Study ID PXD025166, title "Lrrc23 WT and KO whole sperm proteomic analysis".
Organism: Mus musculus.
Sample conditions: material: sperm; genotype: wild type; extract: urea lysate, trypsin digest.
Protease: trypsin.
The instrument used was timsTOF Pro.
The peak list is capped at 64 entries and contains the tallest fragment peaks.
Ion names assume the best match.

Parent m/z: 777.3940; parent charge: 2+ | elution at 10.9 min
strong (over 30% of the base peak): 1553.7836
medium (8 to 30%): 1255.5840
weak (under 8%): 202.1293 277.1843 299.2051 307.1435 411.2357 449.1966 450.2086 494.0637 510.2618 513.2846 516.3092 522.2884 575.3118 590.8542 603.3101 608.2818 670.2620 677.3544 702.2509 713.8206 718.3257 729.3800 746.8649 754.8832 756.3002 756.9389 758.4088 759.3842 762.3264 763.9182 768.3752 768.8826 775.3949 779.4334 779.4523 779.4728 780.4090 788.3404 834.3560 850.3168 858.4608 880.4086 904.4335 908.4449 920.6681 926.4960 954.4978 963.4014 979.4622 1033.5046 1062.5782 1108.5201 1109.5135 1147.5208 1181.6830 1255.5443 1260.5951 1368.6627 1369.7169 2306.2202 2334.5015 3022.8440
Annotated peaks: y4 522.2884; y7 908.4449; y8 979.4622; y9 1108.5201; y10 1255.5840; y11 1368.6627; b2 299.2051; b4 575.3118; b6 775.3949; b7 904.4335; b9 1147.5208; b10 1260.5951; prec-H2O++ 768.3752; prec-NH3++ 768.8826; prec 1553.7836
Candidate peptides:
1) [Carbamidomethyl]-KLFEAEEQDLFK (45%)
2) K[Carbamidomethyl]LFEAEEQDLFK (40%)
The peaks do not settle the modification site.
Protein: EH domain-containing protein 1 (Ehd1, Q9WVK4)
Taxon: Mus musculus